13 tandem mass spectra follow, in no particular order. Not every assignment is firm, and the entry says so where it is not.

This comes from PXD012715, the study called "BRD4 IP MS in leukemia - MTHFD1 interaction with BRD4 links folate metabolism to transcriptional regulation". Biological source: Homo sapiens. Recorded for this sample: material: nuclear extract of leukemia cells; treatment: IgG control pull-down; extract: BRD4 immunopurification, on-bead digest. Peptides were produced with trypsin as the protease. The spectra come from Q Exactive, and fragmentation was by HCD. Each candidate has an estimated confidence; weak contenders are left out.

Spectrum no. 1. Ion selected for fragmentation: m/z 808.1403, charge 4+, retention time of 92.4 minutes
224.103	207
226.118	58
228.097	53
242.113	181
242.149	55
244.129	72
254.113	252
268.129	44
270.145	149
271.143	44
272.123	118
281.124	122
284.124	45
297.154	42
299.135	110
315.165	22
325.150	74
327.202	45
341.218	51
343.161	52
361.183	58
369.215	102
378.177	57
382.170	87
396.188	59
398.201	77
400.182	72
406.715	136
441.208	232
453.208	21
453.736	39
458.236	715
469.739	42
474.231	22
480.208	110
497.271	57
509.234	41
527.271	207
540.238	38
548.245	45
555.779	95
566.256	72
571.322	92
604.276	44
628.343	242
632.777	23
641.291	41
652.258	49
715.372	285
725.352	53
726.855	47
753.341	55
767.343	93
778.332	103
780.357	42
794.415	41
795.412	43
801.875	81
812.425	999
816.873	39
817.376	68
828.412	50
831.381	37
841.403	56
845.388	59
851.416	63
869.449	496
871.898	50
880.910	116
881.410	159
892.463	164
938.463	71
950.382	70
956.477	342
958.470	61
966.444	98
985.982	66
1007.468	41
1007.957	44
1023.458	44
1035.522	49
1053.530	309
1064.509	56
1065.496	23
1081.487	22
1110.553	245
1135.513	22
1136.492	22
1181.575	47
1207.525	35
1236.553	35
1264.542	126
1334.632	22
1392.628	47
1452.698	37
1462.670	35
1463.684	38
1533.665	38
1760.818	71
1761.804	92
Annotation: none
First choice: unassigned
Measured neutral mass: 3228.532 Da

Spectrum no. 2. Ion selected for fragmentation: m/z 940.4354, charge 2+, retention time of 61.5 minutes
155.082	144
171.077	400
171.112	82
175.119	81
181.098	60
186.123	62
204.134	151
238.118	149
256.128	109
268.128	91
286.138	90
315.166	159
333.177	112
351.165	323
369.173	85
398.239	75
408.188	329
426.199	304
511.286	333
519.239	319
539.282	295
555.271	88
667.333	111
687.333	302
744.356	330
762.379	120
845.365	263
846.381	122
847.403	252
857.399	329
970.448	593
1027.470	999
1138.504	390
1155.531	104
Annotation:
- 204.134: y2 +GK
- 333.177: y3 +E
- 519.239: y5 +GE
- 687.333: y7 +PA
- 744.356: y8 +G
- 857.399: y9 +P[Oxidation]
- 970.448: y10 +P[Oxidation]
- 1027.470: y11 +G
- 1155.531: y12 +Q
- 762.379: y16^2
- 847.403: y18^2 +P[Oxidation]G
- 186.123: y2-H2O
- 315.166: y3-H2O
- 1138.504: y12-NH3
- 155.082: int(GP)
- 171.077: int(P[Oxidation]G)
- 268.128: int(P[Oxidation]GP)
- 539.282: int(P[Oxidation]GP[Oxidation]VGV)
First choice: GEP[Oxidation]GP[Oxidation]VGVQGP[Oxidation]P[Oxidation]GPAGEEGK, leaning
Measured neutral mass: 1878.856 Da

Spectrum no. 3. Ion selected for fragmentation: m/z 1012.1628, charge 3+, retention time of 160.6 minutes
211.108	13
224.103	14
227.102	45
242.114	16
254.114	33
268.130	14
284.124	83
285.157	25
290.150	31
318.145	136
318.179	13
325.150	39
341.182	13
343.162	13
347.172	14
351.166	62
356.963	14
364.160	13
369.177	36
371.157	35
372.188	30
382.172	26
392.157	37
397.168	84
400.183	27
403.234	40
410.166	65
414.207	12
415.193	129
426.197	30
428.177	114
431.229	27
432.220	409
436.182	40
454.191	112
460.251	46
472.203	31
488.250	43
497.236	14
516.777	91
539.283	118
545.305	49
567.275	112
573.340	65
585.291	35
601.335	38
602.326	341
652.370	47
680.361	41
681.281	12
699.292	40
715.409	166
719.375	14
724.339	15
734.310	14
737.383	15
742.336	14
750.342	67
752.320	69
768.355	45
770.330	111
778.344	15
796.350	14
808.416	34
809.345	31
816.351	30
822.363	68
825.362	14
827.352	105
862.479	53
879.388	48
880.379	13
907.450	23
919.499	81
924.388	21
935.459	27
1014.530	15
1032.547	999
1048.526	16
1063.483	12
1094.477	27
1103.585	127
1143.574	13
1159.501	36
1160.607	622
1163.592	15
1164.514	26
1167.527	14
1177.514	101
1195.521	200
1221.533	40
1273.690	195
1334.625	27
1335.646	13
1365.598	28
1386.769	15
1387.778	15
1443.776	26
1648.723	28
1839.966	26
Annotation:
- 432.220: y4
- 545.305: y5 +L
- 602.326: y6 +G
- 715.409: y7 +P[Oxidation]
- 1273.690: y27^2
- 1160.607: b26^2
- 414.207: y4-H2O
- 415.193: y4-NH3
- 585.291: y6-NH3
- 1195.521: b14-H2O
First choice: GSVGGMGLPGTP[Oxidation]GEKGVP[Oxidation]GIP[Oxidation]GPQGSP[Oxidation]GLP[Oxidation]GDK, doubtful; else GSVGGMGLP[Oxidation]GTP[Oxidation]GEKGVP[Oxidation]GIPGPQGSP[Oxidation]GLP[Oxidation]GDK, doubtful; else GSVGGMGLP[Oxidation]GTP[Oxidation]GEKGVPGIP[Oxidation]GPQGSP[Oxidation]GLP[Oxidation]GDK, doubtful; else GSVGGMGLP[Oxidation]GTPGEKGVP[Oxidation]GIP[Oxidation]GPQGSP[Oxidation]GLP[Oxidation]GDK, doubtful
The doubt is over which residue is modified.
Measured neutral mass: 3033.467 Da

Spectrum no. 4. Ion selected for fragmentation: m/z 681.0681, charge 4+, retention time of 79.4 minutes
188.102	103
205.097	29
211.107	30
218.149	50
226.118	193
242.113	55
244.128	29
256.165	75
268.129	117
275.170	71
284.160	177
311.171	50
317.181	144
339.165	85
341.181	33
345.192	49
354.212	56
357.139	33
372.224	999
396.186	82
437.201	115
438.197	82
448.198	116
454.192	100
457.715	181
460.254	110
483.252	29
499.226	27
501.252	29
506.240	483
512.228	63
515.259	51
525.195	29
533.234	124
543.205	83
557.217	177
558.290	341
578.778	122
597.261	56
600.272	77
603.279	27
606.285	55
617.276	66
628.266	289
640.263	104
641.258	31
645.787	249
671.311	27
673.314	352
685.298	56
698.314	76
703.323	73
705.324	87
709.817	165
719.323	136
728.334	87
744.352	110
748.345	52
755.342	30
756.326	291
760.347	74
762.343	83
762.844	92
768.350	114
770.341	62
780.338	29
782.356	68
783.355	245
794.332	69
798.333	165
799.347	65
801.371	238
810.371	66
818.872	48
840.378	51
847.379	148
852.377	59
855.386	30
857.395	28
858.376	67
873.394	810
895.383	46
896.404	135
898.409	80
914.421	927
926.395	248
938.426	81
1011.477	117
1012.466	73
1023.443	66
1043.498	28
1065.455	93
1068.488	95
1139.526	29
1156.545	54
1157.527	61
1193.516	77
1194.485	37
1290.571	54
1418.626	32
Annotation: none
First choice: unidentified
Measured neutral mass: 2720.243 Da

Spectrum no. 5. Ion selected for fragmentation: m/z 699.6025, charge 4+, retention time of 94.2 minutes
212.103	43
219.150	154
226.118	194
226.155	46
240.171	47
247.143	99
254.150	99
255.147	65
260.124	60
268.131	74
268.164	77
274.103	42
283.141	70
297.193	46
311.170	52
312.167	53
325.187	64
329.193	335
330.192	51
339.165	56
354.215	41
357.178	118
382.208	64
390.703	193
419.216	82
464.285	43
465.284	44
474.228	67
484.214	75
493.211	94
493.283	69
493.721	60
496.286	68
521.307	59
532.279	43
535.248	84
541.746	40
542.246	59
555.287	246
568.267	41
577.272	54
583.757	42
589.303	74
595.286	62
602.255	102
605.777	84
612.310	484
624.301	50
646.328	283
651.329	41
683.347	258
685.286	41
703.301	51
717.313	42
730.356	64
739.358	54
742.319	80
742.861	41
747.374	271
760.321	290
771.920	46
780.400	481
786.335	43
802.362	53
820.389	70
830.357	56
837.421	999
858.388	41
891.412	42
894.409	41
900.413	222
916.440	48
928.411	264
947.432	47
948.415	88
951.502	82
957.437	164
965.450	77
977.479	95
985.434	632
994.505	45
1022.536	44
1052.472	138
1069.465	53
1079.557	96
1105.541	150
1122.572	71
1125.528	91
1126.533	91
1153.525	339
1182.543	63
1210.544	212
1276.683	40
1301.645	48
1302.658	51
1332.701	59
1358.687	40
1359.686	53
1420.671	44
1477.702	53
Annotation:
- 329.193: y3 +GPR
- 1332.701: y14
- 602.255: b6
- 703.301: b7 +T
- 760.321: b8 +G
- 928.411: b10 +PA
- 985.434: b11 +G
- 541.746: b12^2 +P
- 1153.525: b13 +A
- 1210.544: b14 +G
- 605.777: b14^2
- 255.147: y2-NH3
- 312.167: y3-NH3
- 685.286: b7-H2O
- 742.319: b8-H2O
- 484.214: b11-H2O^2
- 900.413: a10
- 957.437: a11
- 1125.528: a13
- 1182.543: a14
- 226.118: int(GPA)
- 254.150: int(GPV)
- 283.141: int(GPQ)
- 311.170: int(GPVG)
- 325.187: int(AGPV)
- 330.192: y3 isotope
- 1126.533: a13 isotope
First choice: SGDRGETGPAGPAGPVGP[Oxidation]VGARGPAGPQGPR, doubtful; else SGDRGETGPAGPAGPVGPVGARGP[Oxidation]AGPQGPR, doubtful; else SGDRGETGPAGPAGPVGPVGARGPAGP[Oxidation]QGPR, doubtful; else SGDRGETGPAGPAGP[Oxidation]VGPVGARGPAGPQGPR, doubtful
The doubt is over which residue is modified.
Measured neutral mass: 2794.381 Da

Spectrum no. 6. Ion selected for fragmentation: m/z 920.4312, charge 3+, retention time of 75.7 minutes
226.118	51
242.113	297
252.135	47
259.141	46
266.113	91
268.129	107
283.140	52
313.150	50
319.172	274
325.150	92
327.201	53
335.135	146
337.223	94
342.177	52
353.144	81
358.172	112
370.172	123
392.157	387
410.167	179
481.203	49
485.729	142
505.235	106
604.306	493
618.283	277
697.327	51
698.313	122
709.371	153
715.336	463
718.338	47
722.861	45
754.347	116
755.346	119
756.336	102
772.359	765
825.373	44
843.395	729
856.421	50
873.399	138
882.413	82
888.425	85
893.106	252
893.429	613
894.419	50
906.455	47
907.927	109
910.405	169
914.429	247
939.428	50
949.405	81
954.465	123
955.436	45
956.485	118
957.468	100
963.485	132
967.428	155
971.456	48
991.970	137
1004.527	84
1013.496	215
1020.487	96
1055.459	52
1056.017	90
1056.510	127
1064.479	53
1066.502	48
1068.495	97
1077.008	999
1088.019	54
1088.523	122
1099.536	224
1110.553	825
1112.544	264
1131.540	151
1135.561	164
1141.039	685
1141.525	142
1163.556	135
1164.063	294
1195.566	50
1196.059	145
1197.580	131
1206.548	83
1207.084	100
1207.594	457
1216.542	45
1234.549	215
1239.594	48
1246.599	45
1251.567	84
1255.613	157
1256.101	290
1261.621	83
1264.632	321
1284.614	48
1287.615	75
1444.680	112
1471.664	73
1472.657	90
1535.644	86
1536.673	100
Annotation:
- 319.172: y3 +SGR
- 505.235: y5 +GE
- 618.283: y6 +P[Oxidation]
- 715.336: y7 +P
- 358.172: y7^2
- 772.359: y8 +G
- 843.395: y9 +A
- 956.485: y10 +L
- 1013.496: y11 +G
- 1110.553: y12 +P
- 1207.594: y13 +P
- 604.306: y13^2
- 1264.632: y14 +G
- 888.425: y19^2
- 1088.019: y23^2
- 1131.540: y24^2 +S
- 1195.566: y26^2 +GA
- 1287.615: y28^2 +PS
- 283.140: b3 +QGP
- 370.172: b4 +S
- 1251.567: b14
- 825.373: b18^2
- 697.327: y7-H2O
- 698.313: y7-NH3
- 754.347: y8-H2O
- 1246.599: y14-H2O
- 856.421: y19-CH4SO^2
- 907.927: y20-H2O^2
- 1056.017: y23-CH4SO^2
- 1099.536: y24-CH4SO^2
- 1163.556: y26-CH4SO^2
- 1255.613: y28-CH4SO^2
- 266.113: b3-NH3
- 353.144: b4-NH3
- 410.167: b5-NH3
- 481.203: b6-NH3
- 910.405: b10-NH3
- 967.428: b11-NH3
- 1064.479: b12-NH3
- 1234.549: b14-NH3
- 1535.644: b17-NH3
- 342.177: a4
- 914.429: p-H2O^3
- 226.118: int(AGP)
- 242.113: int(GPS)
- 252.135: int(GPP)
- 268.129: int(GPP[Oxidation])
- 313.150: int(PSGA)
- 325.150: int(GPP[Oxidation]G)
- 1056.510: y23-CH4SO^2 isotope
- 1088.523: y23^2 isotope
- 1164.063: y26-CH4SO^2 isotope
- 1256.101: y28-CH4SO^2 isotope
First choice: QGPSGASGERGPP[Oxidation]GPM[Oxidation]GPPGLAGPP[Oxidation]GESGR, tentative; else QGPSGASGERGPP[Oxidation]GP[Oxidation]MGPPGLAGPP[Oxidation]GESGR, doubtful
The doubt is over which residue is modified.
Measured neutral mass: 2758.272 Da

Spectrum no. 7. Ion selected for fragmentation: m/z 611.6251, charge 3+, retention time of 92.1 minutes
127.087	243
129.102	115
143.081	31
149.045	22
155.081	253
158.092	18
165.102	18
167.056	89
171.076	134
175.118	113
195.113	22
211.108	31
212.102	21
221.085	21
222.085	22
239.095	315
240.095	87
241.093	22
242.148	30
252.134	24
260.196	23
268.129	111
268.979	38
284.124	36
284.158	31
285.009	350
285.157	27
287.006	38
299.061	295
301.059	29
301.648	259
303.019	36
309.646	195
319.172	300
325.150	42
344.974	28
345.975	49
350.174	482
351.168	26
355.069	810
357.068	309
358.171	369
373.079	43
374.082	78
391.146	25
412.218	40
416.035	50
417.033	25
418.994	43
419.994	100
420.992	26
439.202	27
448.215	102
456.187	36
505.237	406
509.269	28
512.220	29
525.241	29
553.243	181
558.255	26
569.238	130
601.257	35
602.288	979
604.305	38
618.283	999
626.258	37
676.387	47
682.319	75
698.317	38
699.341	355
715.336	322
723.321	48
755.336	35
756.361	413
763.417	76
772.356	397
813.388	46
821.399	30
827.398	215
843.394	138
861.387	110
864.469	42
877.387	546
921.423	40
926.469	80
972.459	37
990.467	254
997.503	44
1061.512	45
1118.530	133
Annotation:
- 175.118: y1 +R
- 319.172: y3 +SG
- 448.215: y4 +E
- 505.237: y5 +G
- 618.283: y6 +P[Oxidation]
- 309.646: y6^2
- 715.336: y7 +P
- 358.171: y7^2
- 772.356: y8 +G
- 843.394: y9 +A
- 604.305: y13^2
- 155.081: b2 +GP
- 268.129: b3 +P[Oxidation]
- 325.150: b4 +G
- 569.238: b6 +PM[Oxidation]
- 626.258: b7 +G
- 877.387: b10 +PPG
- 990.467: b11 +L
- 1061.512: b12 +A
- 1118.530: b13 +G
- 158.092: y1-NH3
- 601.257: y6-NH3
- 755.336: y8-NH3
- 756.361: b9-CH4SO
- 813.388: b10-CH4SO
- 926.469: b11-CH4SO
- 972.459: b11-H2O
- 997.503: b12-CH4SO
- 127.087: a2
- 143.081: int(P[Oxidation]G-CO)
- 171.076: int(P[Oxidation]G)
- 195.113: int(PP)
- 211.108: int(PP[Oxidation])
- 242.148: int(GLA)
- 252.134: int(GPP)
- 512.220: int(PP[Oxidation]GPM[Oxidation])
- 553.243: int(PM[Oxidation]GPPG)
First choice: GPP[Oxidation]GPM[Oxidation]GPPGLAGPP[Oxidation]GESGR, tentative; else GPP[Oxidation]GP[Oxidation]MGPPGLAGPP[Oxidation]GESGR, doubtful
The doubt is over which residue is modified.
Measured neutral mass: 1831.853 Da

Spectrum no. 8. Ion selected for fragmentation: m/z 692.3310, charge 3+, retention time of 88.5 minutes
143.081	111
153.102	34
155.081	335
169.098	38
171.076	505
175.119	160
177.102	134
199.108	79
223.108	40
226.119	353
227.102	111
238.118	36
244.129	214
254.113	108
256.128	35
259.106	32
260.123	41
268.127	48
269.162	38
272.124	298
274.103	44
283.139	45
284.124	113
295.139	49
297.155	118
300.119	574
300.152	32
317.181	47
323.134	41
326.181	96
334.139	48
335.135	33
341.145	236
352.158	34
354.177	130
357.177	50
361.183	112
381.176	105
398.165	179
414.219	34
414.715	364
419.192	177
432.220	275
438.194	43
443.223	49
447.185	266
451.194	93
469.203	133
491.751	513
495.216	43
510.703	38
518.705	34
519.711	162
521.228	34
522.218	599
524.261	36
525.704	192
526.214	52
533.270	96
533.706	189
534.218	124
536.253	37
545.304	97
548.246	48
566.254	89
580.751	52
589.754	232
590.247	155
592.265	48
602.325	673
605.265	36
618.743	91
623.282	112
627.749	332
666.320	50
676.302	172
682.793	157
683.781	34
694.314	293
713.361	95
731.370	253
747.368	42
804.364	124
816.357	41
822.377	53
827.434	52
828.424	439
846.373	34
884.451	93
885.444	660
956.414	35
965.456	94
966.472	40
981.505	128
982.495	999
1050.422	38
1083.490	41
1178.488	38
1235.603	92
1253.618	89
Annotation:
- 175.119: y1 +R
- 361.183: y3 +GQ[Deamidated]
- 432.220: y4 +A
- 545.304: y5 +I
- 602.325: y6 +G
- 731.370: y7 +Q[Deamidated]
- 828.424: y8 +P
- 414.715: y8^2
- 885.444: y9 +G
- 443.223: y9^2
- 982.495: y10 +P
- 491.751: y10^2
- 533.270: y11-H2O^2
- 352.158: b5-H2O
- 226.119: int(PGA)
- 238.118: int(PGT-H2O)
- 256.128: int(PGT)
- 283.139: int(GPAG)
- 284.124: int(GPQ[Deamidated])
- 297.155: int(PAGA)
- 300.152: int(Q[Deamidated]GI)
- 341.145: int(PGAD)
- 381.176: int(PGPQ[Deamidated])
- 398.165: int(PGADG)
- 438.194: int(PGPQ[Deamidated]G)
- 495.216: int(PGADGP)
First choice: GSPGADGPAGAPGTPGPQ[Deamidated]GIAGQ[Deamidated]R, fairly confident
Mods: deamidation on Q18 and deamidation on Q23
Measured neutral mass: 2073.971 Da
Residues the ladder does not order: G1-T14, G22-Q23

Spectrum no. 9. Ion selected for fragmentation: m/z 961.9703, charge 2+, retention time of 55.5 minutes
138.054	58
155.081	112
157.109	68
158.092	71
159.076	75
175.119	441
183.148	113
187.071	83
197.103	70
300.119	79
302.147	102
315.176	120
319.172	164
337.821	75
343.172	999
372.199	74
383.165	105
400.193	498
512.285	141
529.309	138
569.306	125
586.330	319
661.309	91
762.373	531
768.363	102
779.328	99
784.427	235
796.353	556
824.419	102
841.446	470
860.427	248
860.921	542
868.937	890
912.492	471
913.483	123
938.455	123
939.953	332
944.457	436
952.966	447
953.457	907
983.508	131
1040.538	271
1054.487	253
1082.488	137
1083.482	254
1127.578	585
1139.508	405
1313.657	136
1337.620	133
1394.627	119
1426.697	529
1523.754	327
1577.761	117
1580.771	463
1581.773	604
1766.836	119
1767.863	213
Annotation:
- 175.119: y1 +R
- 319.172: y3 +GS
- 529.309: y5 +PI
- 586.330: y6 +G
- 784.427: y8 +PT
- 841.446: y9 +G
- 912.492: y10 +A
- 983.508: y11 +A
- 1040.538: y12 +G
- 1127.578: y13 +S
- 1313.657: y15 +GE
- 1426.697: y16 +P[Oxidation]
- 1523.754: y17 +P
- 762.373: y17^2
- 1580.771: y18 +G
- 868.937: y19^2 +R
- 187.071: b2 +GE
- 343.172: b3 +R
- 400.193: b4 +G
- 796.353: b8
- 1082.488: b12
- 1139.508: b13 +G
- 1337.620: b15 +PT
- 1394.627: b16 +G
- 157.109: y1-H2O
- 158.092: y1-NH3
- 302.147: y3-NH3
- 512.285: y5-NH3
- 569.306: y6-NH3
- 824.419: y9-NH3
- 860.427: y19-NH3^2
- 383.165: b4-NH3
- 779.328: b8-NH3
- 159.076: a2
- 315.176: a3
- 372.199: a4
- 768.363: a8
- 1054.487: a12
- 952.966: p-H2O^2
- 953.457: p-NH3^2
- 155.081: int(GP)
- 300.119: int(P[Oxidation]GE)
- 913.483: y10 isotope
- 1581.773: y18 isotope
First choice: GERGPP[Oxidation]GESGAAGPTGPIGSR, fairly confident
Mods: oxidation on P6
Measured neutral mass: 1921.926 Da
Residues the ladder does not order: G1-E2, G7-E8, P14-T15, P17-I18, G19-S20

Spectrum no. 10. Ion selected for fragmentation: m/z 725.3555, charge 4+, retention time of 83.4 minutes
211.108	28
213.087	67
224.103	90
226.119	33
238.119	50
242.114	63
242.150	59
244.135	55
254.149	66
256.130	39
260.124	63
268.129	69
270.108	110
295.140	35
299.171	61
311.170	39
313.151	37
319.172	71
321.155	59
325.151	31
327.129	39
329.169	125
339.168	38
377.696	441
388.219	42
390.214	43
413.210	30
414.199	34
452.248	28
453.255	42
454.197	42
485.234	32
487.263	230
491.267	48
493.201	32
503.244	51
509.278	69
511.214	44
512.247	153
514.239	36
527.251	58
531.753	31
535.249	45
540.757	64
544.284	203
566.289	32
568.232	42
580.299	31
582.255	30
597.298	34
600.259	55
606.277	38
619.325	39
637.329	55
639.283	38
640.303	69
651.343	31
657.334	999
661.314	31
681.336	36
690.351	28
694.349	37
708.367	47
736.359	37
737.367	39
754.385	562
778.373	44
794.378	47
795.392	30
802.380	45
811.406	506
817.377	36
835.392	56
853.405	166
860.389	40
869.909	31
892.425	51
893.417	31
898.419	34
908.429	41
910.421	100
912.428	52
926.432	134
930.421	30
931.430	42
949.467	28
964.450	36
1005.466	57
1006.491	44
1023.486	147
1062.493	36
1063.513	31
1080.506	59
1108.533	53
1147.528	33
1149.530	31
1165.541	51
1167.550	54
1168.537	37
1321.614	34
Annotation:
- 390.214: y4
- 487.263: y5 +P
- 244.135: y5^2
- 544.284: y6 +G
- 657.334: y7 +P[Oxidation]
- 329.169: y7^2
- 754.385: y8 +P
- 377.696: y8^2
- 811.406: y9 +G
- 414.199: b9^2
- 527.251: y6-NH3
- 640.303: y7-NH3
- 737.367: y8-NH3
- 794.378: y9-NH3
- 964.450: b11-NH3
- 211.108: int(PP[Oxidation])
- 226.119: int(AGP)
- 242.114: int(GAP[Oxidation])
- 242.150: int(GLA)
- 268.129: int(GPP[Oxidation])
- 339.168: int(AGPP[Oxidation])
- 454.197: int(P[Oxidation]GPEG)
- 509.278: int(PP[Oxidation]GLAG)
- 795.392: y9-NH3 isotope
First choice: GDAGAP[Oxidation]GERGPP[Oxidation]GLAGAP[Oxidation]GLRGGAGPP[Oxidation]GPEGGK, doubtful
Measured neutral mass: 2897.393 Da

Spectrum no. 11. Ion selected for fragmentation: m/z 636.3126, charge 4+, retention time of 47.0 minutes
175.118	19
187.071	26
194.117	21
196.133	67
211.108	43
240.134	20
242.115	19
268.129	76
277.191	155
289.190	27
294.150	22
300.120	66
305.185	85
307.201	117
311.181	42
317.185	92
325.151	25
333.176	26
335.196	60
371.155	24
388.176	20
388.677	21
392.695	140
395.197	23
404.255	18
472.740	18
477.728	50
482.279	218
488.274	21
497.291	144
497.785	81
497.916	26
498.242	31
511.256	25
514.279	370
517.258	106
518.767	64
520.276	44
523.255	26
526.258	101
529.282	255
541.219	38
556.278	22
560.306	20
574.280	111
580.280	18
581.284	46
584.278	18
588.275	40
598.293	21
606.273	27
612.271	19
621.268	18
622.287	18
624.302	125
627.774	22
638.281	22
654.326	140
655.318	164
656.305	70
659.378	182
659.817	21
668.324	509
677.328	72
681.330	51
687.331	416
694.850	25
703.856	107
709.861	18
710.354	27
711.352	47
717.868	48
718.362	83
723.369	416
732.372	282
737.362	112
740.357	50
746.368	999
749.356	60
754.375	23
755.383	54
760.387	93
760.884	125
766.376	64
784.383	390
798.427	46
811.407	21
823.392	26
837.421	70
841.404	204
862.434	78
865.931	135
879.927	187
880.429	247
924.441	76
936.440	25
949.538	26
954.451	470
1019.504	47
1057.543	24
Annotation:
- 333.176: y3 +GEK
- 517.258: y5 +P[Oxidation]A
- 574.280: y6 +G
- 687.331: y7 +P[Oxidation]
- 784.383: y8 +P
- 392.695: y8^2
- 841.404: y9 +G
- 954.451: y10 +P[Oxidation]
- 477.728: y10^2
- 526.258: y11^2 +P
- 311.181: b3 +GPR
- 598.293: b6 +GET
- 655.318: b7 +G
- 880.429: b10 +PAG
- 518.767: b11^2 +R
- 668.324: b14^2 +P[Oxidation]GE
- 717.868: b15^2 +V
- 746.368: b16^2 +G
- 497.916: b16^3
- 879.927: b19^2 +PP[Oxidation]G
- 737.362: b24^3
- 556.278: y6-H2O
- 766.376: y8-H2O
- 936.440: y10-H2O
- 294.150: b3-NH3
- 580.280: b6-H2O
- 638.281: b7-NH3
- 1019.504: b11-NH3
- 659.817: b14-NH3^2
- 187.071: int(GE)
- 211.108: int(PP[Oxidation])
- 242.115: int(GP[Oxidation]A)
- 268.129: int(GPP[Oxidation])
- 300.120: int(P[Oxidation]GE)
- 325.151: int(GPP[Oxidation]G)
- 371.155: int(P[Oxidation]AGE)
- 541.219: int(P[Oxidation]GP[Oxidation]AGE)
- 498.242: b16^3 isotope
- 718.362: b15^2 isotope
First choice: GPRGETGPAGRP[Oxidation]GEVGPP[Oxidation]GPP[Oxidation]GP[Oxidation]AGEK, leaning
Measured neutral mass: 2541.221 Da

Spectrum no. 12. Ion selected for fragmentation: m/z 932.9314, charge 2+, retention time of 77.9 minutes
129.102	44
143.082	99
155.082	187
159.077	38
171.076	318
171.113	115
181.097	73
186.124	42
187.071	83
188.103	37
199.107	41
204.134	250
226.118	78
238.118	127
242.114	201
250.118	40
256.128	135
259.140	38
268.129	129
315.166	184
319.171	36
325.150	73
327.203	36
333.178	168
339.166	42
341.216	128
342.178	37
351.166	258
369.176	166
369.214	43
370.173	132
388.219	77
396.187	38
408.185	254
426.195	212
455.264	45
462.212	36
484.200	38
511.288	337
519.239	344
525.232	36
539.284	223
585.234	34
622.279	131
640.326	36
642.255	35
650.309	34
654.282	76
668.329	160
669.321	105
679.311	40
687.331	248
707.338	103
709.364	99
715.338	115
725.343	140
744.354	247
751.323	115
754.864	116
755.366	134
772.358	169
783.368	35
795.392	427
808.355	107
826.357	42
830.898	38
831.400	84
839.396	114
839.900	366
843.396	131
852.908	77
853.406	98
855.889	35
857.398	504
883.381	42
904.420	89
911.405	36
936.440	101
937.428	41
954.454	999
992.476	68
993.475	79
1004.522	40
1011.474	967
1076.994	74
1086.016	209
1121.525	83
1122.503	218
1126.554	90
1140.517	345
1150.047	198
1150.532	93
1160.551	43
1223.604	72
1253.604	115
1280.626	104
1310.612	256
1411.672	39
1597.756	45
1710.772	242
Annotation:
- 319.171: y3 +SGR
- 715.338: y7
- 772.358: y8 +G
- 843.396: y9 +A
- 1126.554: y12 +P[Oxidation]GL
- 1223.604: y13 +P
- 1280.626: y14 +G
- 1710.772: y18
- 855.889: y18^2
- 904.420: y19^2 +P
- 155.082: b2 +GP
- 268.129: b3 +P[Oxidation]
- 325.150: b4 +G
- 585.234: b6 +P[Oxidation]M[Oxidation]
- 642.255: b7 +G
- 1150.532: b13
- 250.118: b3-H2O
First choice: GPP[Oxidation]GP[Oxidation]M[Oxidation]GPP[Oxidation]GLAGPP[Oxidation]GESGR, doubtful
Measured neutral mass: 1863.848 Da

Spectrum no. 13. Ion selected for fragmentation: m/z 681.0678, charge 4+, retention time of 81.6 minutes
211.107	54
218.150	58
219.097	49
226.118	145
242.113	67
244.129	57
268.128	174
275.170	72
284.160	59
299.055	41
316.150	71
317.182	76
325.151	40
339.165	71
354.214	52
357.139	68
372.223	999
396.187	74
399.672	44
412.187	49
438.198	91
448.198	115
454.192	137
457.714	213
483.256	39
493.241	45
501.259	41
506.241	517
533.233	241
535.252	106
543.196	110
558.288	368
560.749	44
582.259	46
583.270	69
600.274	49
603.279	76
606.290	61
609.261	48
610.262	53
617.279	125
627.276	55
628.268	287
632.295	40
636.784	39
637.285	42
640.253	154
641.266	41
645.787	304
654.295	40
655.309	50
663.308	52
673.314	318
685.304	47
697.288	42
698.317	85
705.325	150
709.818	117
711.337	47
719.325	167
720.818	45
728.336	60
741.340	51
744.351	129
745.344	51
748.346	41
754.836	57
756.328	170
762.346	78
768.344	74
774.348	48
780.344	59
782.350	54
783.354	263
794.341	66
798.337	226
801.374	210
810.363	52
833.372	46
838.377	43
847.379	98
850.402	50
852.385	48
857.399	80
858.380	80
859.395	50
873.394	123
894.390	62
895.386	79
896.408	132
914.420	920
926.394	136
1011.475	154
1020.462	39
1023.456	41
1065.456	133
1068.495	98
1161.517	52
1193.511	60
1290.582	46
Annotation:
- 673.314: y7
- 801.374: y9 +GA
- 493.241: y11^2 +PS
- 744.351: b8
- 857.399: b9 +P[Oxidation]
- 914.420: b10 +G
- 1011.475: b11 +P
- 655.309: y7-H2O
- 783.354: y9-H2O
- 798.337: y18-H2O^2
- 847.379: y19-NH3^2
- 895.386: y20-H2O^2
- 896.408: b10-H2O
- 242.113: int(PGS)
- 268.128: int(GPP[Oxidation])
- 339.165: int(PPGS)
- 396.187: int(QGPP[Oxidation])
- 745.344: b8 isotope
First choice: GFSGLQGPP[Oxidation]GPPGSP[Oxidation]GEQGPSGASGP[Oxidation]AGP[Oxidation]R, doubtful; else GFSGLQGPP[Oxidation]GPP[Oxidation]GSPGEQGPSGASGP[Oxidation]AGP[Oxidation]R, doubtful
The doubt is over which residue is modified.
Measured neutral mass: 2720.242 Da